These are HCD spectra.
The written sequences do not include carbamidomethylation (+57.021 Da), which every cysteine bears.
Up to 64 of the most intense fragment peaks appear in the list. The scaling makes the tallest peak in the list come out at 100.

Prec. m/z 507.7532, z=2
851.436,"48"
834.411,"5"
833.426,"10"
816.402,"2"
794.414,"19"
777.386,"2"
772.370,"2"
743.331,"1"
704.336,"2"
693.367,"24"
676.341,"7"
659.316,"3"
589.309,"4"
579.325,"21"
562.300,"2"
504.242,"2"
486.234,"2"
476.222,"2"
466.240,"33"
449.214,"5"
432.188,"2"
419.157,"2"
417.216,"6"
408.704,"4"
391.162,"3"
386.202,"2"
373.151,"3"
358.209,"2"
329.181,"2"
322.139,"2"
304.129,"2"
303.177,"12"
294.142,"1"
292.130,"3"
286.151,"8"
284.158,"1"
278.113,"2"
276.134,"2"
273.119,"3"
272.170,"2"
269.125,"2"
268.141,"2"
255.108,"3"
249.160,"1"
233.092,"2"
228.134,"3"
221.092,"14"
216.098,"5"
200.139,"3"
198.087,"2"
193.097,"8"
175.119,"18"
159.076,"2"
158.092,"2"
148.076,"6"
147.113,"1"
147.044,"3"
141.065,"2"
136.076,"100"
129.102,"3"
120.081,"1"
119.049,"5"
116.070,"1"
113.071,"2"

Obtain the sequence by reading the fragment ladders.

The precursor ion (m/z 507.7532, charge 2+) has a neutral mass of 1013.492 Da.

Starting from water plus a proton (19.018), the y series reads from the C-terminus:
y1 175.119: +156.101 = R
y2 303.177: +128.058 = Q
y3 466.240: +163.063 = Y
y4 579.325: +113.085 = L/I
y5 693.367: +114.042 = N
y6 794.414: +101.047 = T
y7 851.436: +57.022 = G
Beyond the last y ion, up to the whole peptide (MH+): 163.06 = Y

b ions: N-terminus first, starting mass one proton (1.007):
b2 221.092: +220.085 = possibly G + Y (order not shown)
b3 322.139: +101.047 = T

For the matched peptide, YGTNLYQR, the calculated mass is 1013.493 Da. Caveat: nothing in these steps tells L from I.

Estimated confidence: 99%
Annotation: 175.12 (y1), 303.18 (y2), 466.24 (y3), 579.33 (y4), 693.37 (y5), 794.41 (y6), 851.44 (y7), 221.09 (b2), 322.14 (b3), 158.09 (y1-NH3), 286.15 (y2-NH3), 449.21 (y3-NH3), 562.30 (y4-NH3), 676.34 (y5-NH3), 777.39 (y6-NH3), 833.43 (y7-H2O), 834.41 (y7-NH3), 417.22 (y7-H2O^2+), 304.13 (b3-H2O), 419.16 (b4-NH3), 193.10 (a2), 294.14 (a3), 141.07 (GT-H2O internal), 159.08 (GT internal), 198.09 (TN-H2O internal), 200.14 (NL-CO internal), 216.10 (TN internal), 228.13 (NL internal), 255.11 (GTN-H2O internal), 273.12 (GTN internal), 292.13 (YQ internal), 329.18 (TNL internal), 386.20 (GTNL internal), 136.08 (immonium Y)